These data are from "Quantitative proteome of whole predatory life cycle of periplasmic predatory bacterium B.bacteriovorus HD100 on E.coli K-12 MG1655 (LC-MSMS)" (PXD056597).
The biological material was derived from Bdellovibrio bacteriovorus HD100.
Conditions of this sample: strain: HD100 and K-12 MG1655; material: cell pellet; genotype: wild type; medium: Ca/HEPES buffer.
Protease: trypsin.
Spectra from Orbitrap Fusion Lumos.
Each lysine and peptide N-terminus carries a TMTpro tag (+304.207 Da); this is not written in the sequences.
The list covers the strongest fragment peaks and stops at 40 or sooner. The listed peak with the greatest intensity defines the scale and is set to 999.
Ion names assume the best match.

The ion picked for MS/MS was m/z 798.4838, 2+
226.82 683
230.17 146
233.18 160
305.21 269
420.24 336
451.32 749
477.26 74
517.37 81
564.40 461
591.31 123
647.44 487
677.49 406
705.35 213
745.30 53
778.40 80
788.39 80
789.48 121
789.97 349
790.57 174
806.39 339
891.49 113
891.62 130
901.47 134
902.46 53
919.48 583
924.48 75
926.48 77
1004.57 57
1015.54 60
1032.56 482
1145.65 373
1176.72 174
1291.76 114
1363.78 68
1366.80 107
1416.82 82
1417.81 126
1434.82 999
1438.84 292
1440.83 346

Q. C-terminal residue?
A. K, lysine.

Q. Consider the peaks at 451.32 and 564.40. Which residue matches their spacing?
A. With a residue mass of 113.08, leucine or isoleucine (L/I) matches the gap of 113.08.

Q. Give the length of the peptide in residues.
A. Residues: 9.

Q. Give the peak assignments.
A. 305.21 cleaved tag, 420.24 b1, 451.32 y1, 477.26 b2, 564.40 y2, 591.31 b3, 677.49 y3, 705.35 b4, 778.40 a5, 788.39 b5-H2O, 789.48 precursor-H2O 2+, 789.97 precursor-NH3 2+, 790.57 y4, 806.39 b5, 891.49 a6, 891.62 y5, 901.47 b6-H2O, 902.46 b6-NH3, 919.48 b6, 1004.57 a7, 1015.54 b7-NH3, 1032.56 b7, 1145.65 b8, 1176.72 y8

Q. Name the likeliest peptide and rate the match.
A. DGNNTLLLK
Chance of being right: 99%